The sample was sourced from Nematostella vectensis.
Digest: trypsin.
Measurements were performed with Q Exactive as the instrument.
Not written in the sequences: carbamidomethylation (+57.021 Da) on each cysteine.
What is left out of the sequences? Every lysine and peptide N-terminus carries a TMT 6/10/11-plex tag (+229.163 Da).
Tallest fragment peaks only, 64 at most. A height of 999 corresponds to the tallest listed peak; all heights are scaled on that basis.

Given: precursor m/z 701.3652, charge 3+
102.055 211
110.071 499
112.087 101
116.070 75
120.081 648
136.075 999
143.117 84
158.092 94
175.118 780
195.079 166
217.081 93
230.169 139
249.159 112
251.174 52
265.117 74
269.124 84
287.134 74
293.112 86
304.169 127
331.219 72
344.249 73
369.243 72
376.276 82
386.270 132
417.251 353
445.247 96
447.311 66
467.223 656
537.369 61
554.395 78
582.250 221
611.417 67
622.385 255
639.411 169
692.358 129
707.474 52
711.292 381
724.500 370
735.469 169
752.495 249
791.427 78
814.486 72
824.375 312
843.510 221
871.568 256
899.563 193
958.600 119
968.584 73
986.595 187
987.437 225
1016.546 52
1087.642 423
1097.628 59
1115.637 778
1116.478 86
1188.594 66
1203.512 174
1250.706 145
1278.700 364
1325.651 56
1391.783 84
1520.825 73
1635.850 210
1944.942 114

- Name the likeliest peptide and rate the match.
  RPVGLFSEYIEDYER
Confidence in the match: high, 99%

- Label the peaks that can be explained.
  Y immonium at 136.075; y1 at 175.118; b8 at 1115.637; y3 at 467.223; F immonium at 120.081; a8 at 1087.642; y5 at 711.292; a5 at 724.500; b9 at 1278.700; int. VGLF at 417.251; y6 at 824.375; a6 at 871.568; b4-NH3 at 622.385; b5 at 752.495; y7 at 987.437; y4 at 582.250; E immonium at 102.055; b12 at 1635.850; b6 at 899.563; b7 at 986.595; y9 at 1203.512; b4 at 639.411; b5-NH3 at 735.469; a9 at 1250.706; intact tag at 230.169; b1 at 386.270; a7 at 958.600; R-NH3 immonium at 112.087; y1-NH3 at 158.092; int. SE at 217.081; y8 at 1116.478; int. EY at 293.112; b10 at 1391.783; a3 at 554.395; y2-NH3 at 287.134; int. EY-CO at 265.117; b11 at 1520.825; b7-H2O at 968.584; a4 at 611.417; b8-H2O at 1097.628

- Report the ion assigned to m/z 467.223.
  The peak at m/z 467.223 comes from y3, that is, the last 3 residues (YER), charge 1+.

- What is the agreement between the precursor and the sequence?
  The m/z calculates to 701.3634, so the error is +2.6 ppm.

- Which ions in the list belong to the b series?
  b1, b4, b5, b6, b7, b8, b9, b10, b11 and b12.

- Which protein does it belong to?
  medium-chain acyl-CoA ligase (NEMVEDRAFT_v1g182669, A7RW67), residues 310 to 324; it is shared, with other genes numbering 1.